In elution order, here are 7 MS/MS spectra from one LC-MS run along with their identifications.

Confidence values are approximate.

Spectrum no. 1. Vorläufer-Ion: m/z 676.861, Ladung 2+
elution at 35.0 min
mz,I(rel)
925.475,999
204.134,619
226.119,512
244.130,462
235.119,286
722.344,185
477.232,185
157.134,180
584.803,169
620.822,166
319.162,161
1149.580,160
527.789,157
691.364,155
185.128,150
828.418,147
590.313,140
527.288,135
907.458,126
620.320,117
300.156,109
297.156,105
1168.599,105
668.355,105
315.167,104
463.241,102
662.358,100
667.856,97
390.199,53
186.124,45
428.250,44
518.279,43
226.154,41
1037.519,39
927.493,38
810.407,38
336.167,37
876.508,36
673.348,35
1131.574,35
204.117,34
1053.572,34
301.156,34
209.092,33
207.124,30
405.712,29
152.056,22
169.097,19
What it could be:
1. IADKPHTLSADGK [99%]
Mods: none
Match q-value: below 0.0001
Protein's organism: Ruegeria pomeroyi
Fragment matches:
a2	157.134
b2	185.128
y2-H2O	186.124
y2	204.134
PH-CO internal	207.124
KP internal	226.154
PH internal	235.119
DK internal	244.130
b3	300.156
ADK internal	315.167
y3	319.162
PHT internal	336.167
y4	390.199
y8-H2O^2	405.712
b4	428.250
y9^2	463.241
y5	477.232
y10-H2O^2	518.279
y10^2	527.288
y10^2 isotope	527.789
y11^2	584.803
y6	590.313
y12^2	620.320
y12^2 isotope	620.822
b6	662.358
p-H2O^2	667.856
p-NH3^2	668.355
y7-H2O	673.348
y7	691.364
y8-H2O	810.407
y8	828.418
y9-H2O	907.458
y9	925.475
y10	1053.572
b11-H2O	1131.574
b11	1149.580
y11	1168.599

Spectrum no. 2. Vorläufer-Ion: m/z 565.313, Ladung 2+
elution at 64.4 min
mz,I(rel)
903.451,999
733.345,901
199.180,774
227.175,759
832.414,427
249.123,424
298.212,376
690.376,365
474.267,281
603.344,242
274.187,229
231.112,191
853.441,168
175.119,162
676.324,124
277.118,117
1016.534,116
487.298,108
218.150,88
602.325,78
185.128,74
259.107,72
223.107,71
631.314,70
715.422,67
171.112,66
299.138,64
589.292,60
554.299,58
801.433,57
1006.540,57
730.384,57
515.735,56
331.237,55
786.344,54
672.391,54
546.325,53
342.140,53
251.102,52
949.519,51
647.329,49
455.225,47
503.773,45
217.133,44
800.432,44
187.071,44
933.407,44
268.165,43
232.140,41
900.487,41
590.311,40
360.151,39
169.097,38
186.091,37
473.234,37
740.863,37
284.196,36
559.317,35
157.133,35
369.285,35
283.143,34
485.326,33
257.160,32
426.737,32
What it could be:
1. ILAVGSDAEVR [99%]
Mods: none
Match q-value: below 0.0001
Protein's organism: Ruegeria pomeroyi
Fragment matches:
LA-CO internal	157.133
AV internal	171.112
y1	175.119
LA internal	185.128
DA internal	187.071
a2	199.180
b2	227.175
y2-NH3	257.160
y2	274.187
LAV internal	284.196
b3	298.212
y4	474.267
y5	589.292
y6	676.324
y7	733.345
y8	832.414
y9	903.451
y10	1016.534
Another precursor seems to contribute: VNGEDATGPHLDGVVGR, charge 3, m/z 564.95; its peaks: y2 232.140, y5 487.298, y6 602.325, y9 949.519, y10 1006.540

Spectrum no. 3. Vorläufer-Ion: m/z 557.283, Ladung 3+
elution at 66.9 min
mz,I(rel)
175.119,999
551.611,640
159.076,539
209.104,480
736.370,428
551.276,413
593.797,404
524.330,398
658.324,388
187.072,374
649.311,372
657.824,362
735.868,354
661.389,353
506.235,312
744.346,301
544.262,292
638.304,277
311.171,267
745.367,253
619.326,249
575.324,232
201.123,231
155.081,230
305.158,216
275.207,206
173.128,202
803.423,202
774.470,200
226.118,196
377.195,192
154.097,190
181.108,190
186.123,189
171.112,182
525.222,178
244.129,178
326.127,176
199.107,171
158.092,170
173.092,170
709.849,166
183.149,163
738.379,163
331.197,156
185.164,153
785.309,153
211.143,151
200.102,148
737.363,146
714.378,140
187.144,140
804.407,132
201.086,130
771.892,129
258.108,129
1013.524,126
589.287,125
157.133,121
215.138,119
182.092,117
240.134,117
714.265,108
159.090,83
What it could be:
1. QAGVQVTVYDRYDR [90%]
Mods: none
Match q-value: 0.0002
Protein's organism: Ruegeria pomeroyi
Fragment matches:
y1-NH3	158.092
y1	175.119
b2-H2O	182.092
b2	200.102
y4^2	305.158
y8^2	544.262
p-H2O^3	551.276
p-H2O^3 isotope	551.611
y9^2	593.797
y10-NH3^2	649.311
y10^2	657.824
y10^2 isotope	658.324
y12^2	735.868
y12^2 isotope	736.370

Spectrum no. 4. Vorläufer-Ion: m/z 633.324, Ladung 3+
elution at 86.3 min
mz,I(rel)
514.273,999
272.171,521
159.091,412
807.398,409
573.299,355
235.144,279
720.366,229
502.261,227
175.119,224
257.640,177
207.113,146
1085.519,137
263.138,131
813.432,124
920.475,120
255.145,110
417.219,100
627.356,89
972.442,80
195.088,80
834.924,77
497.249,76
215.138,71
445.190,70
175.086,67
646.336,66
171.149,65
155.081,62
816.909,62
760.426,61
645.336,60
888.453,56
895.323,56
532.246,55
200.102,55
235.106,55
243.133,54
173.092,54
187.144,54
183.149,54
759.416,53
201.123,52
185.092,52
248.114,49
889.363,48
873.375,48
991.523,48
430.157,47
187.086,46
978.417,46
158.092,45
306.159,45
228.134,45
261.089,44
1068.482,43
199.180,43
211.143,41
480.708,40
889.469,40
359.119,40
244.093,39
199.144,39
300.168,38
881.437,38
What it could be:
1. TANNGGKDDVLWIPGANR [90%]
Mods: none
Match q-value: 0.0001
Protein's organism: Ruegeria pomeroyi
Fragment matches:
b2-H2O	155.081
y1-NH3	158.092
imm(W)	159.091
b2	173.092
y1	175.119
y5^2	257.640
y4	417.219
y5-NH3	497.249
y5	514.273
y6	627.356
y7	813.432
b9	873.375
b10	972.442
b11	1085.519
Another precursor seems to contribute: YVAQDDQSALSFATEPR, charge 3, m/z 633.30; its peaks: b2 263.138, y2 272.171, y4 502.261, y5 573.299, y6 720.366, y7 807.398, b9 978.417, y9 991.523

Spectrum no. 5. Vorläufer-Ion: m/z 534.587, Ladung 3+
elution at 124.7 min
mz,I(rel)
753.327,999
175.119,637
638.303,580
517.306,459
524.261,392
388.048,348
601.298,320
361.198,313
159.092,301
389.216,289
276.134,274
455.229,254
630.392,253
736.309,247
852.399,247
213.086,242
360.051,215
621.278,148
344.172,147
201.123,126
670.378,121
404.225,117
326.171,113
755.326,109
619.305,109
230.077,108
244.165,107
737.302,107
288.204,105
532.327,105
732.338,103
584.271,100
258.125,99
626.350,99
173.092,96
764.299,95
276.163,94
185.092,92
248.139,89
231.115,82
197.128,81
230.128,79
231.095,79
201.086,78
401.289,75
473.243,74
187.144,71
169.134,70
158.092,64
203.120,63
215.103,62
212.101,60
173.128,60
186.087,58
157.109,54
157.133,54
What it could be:
1. QFLTEMVDNYWR [99%]
Mods: none
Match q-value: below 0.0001
Protein's organism: Ruegeria pomeroyi
Fragment matches:
y1-H2O	157.109
y1-NH3	158.092
imm(W)	159.092
y1	175.119
MV-CO internal	203.120
TE-H2O internal	213.086
VD internal	215.103
DN internal	230.077
TE internal	231.095
MV internal	231.115
a2	248.139
b2-H2O	258.125
b2	276.134
y2-NH3	344.172
y2	361.198
b3	389.216
b4-NH3	473.243
y3	524.261
b5-H2O	601.298
b5	619.305
y4-NH3	621.278
y4	638.303
b6-H2O	732.338
y5-NH3	736.309
y5	753.327
y6	852.399

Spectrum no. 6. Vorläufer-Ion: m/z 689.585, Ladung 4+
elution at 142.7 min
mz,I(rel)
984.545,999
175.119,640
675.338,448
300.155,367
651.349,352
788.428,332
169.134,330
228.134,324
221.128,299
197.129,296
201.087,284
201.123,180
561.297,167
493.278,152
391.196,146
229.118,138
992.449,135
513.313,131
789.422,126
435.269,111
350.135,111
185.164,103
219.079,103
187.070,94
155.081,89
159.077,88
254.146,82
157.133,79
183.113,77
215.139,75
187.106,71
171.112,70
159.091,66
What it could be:
1. TFDESVLAEMAEYADVPVINGLTDR [90%]
Mods: none
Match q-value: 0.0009
Protein's organism: Ruegeria pomeroyi
Fragment matches:
AD-CO internal	159.077
VP-CO internal	169.134
GL internal	171.112
y1	175.119
AD internal	187.070
SV internal	187.106
VP internal	197.129
AE internal	201.087
LT internal	215.139
a2	221.128
IN internal	228.134
YAD internal	350.135
y3	391.196
y5	561.297
y6	675.338
y7	788.428
y9	984.545
b9	992.449

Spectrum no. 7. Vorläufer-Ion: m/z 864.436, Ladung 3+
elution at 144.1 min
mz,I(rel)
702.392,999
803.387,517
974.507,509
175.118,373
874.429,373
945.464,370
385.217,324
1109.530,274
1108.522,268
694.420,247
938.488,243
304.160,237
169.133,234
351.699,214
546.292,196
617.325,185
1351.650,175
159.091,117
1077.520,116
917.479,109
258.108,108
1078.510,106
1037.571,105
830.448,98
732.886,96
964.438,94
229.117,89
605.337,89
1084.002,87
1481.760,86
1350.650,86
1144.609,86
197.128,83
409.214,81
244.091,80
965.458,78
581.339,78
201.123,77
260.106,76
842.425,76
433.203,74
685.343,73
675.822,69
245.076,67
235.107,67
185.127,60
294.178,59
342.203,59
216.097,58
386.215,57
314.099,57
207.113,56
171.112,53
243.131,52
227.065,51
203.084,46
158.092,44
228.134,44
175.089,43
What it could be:
1. AMGAYEILDILAADGLGSQPPVAYR [90%]
Mods: none
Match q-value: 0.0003
Protein's organism: Ruegeria pomeroyi
Fragment matches:
y1-NH3	158.092
a2	175.089
y1	175.118
b2	203.084
GLG internal	228.134
ADG internal	244.091
AAD internal	258.108
b3	260.106
PPV internal	294.178
ILD internal	342.203
y6^2	351.699
y3	409.214
y5	605.337
y6	702.392
y7	830.448
y8	917.479
b9	964.438
y9	974.507
b10	1077.520
y11	1144.609
Another precursor seems to contribute: RIDPVIEDVEDSLYAAGEAIEER, charge 3, m/z 863.76; its peaks: y2 304.160, b3 385.217, y3 433.203, b5 581.339, y5 617.325, b6 694.420, y7 803.387, y8 874.429, b8 938.488, y9 945.464, y10 1108.522

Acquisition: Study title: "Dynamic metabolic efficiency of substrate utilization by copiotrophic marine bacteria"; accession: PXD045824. Organisms in this study: Alteromonas macleodii and Ruegeria pomeroyi DSS-3. Recorded for this sample: strain: DSS-3; material: cells; medium: acetate. Proteolytic enzyme: trypsin. The peptides were measured on Orbitrap Fusion.